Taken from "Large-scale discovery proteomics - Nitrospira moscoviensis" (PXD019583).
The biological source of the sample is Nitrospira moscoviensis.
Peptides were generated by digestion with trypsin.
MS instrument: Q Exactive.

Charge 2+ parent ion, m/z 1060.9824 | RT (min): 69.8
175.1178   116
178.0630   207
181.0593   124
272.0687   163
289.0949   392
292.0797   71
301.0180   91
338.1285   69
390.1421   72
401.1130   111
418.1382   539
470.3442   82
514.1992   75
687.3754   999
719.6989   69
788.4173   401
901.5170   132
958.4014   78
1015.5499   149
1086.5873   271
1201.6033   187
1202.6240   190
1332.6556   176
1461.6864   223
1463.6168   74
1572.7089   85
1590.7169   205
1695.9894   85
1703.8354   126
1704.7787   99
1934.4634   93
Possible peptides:
* C(+57.02)QELEEMDANLTPSSLQR (0.99)
Molecular formula: C85H141N25O34S2
Theoretical neutral mass: 2119.9514 Da
Intensity explained: 77%
Backbone bonds with an ion: 12 of 17
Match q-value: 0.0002
Source protein: Uncharacterized protein (NITMOv2_0252, A0A0K2G6U1)
Residues: 51-68
Taxon: Nitrospira moscoviensis
Precursor neutral mass: 2119.950 Da
Stretches of unproven order: C1-Q2, P13-Q17
Fragment annotation: 687.3754 is y(6) | 418.1382 is b(3) | 788.4173 is y(7) | 289.0949 is b(2) | 1086.5873 is y(10) | 1461.6864 is y(13) | 1590.7169 is y(14) | 1201.6033 is y(11) | 1332.6556 is y(12) | 272.0687 is b(2)-NH3 | 1015.5499 is y(9) | 901.5170 is y(8) | 1703.8354 is y(15) | 175.1178 is y(1) | 401.1130 is b(3)-NH3 | 1572.7089 is y(14)-H2O | 514.1992 is b(4)-NH3 | 390.1421 is a(3)